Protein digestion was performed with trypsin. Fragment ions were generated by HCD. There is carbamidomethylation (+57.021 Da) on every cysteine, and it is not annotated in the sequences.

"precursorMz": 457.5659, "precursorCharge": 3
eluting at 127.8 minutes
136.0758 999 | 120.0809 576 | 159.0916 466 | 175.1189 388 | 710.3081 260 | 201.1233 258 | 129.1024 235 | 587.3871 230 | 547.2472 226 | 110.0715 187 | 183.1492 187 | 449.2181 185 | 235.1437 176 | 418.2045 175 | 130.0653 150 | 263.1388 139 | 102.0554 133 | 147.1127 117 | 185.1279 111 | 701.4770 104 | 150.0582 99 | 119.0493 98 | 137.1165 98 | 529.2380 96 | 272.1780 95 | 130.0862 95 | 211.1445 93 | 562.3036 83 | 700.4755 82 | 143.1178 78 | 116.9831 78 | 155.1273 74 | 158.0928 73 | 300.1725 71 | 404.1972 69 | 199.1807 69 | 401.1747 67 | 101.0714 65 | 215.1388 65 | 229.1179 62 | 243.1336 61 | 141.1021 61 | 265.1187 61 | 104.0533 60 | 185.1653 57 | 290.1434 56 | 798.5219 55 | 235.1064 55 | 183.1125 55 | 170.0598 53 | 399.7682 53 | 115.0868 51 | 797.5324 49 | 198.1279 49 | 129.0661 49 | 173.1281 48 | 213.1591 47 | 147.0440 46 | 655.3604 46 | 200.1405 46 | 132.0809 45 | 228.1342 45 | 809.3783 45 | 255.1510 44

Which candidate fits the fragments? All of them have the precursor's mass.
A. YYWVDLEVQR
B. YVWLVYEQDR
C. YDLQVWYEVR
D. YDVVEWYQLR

B, i.e. YVWLVYEQDR. The number of matched b and y ions is 1 for A, 9 for B, 1 for C and 1 for D.

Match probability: 99%
Fragment annotation: y1 +R at 175.1189; y2 +D at 290.1434; y3 +Q at 418.2045; y4 +E at 547.2472; y5 +Y at 710.3081; y6 +V at 809.3783; b2 +YV at 263.1388; b3 +W at 449.2181; b4 +L at 562.3036; y1-17 at 158.0928; y3-17 at 401.1747; y4-18 at 529.2380; y4-18(2+) at 265.1187; a2 at 235.1437; internal LV-28 at 185.1653; internal LV at 213.1591; internal WL-28 at 272.1780; internal WL at 300.1725; Imm-Q at 101.0714; Imm-E at 102.0554; Imm-Y at 136.0758; Imm-W at 159.0916